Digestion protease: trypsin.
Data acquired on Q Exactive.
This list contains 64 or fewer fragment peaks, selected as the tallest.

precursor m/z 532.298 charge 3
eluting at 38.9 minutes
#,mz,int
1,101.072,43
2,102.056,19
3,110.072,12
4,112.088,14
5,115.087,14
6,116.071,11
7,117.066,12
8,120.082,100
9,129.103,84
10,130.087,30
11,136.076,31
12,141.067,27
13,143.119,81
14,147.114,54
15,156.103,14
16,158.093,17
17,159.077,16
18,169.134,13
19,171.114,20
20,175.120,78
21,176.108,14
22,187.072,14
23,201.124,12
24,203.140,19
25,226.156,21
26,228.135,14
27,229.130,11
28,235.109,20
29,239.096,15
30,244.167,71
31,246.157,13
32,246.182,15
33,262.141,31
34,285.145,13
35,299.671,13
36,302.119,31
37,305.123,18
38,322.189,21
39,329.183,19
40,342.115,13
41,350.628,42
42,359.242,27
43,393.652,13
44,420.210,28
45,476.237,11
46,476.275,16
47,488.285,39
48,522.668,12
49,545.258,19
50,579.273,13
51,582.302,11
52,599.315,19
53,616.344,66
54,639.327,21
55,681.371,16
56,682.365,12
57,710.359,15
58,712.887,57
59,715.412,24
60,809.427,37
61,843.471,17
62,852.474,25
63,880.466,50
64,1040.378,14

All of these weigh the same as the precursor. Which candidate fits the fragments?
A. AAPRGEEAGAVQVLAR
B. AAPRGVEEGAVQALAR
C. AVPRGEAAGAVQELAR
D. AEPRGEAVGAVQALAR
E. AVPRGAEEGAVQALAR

Best fit: C

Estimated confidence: 99%
Marked peaks: 101.072 (Q immonium); 102.056 (E immonium); 112.088 (R-NH3 immonium); 143.119 (a2); 158.093 (y1-NH3); 171.114 (b2); 175.120 (y1); 228.135 (internal-GAV); 229.130 (y2-NH3); 246.157 (y2); 299.671 (y5-H2O^2); 359.242 (y3); 488.285 (y4); 582.302 (internal-PRGEAA); 599.315 (y5-NH3); 616.344 (y5); 681.371 (b7); 712.887 (y14^2); 715.412 (y6); 809.427 (b9); 843.471 (y8); 852.474 (a10); 880.466 (b10)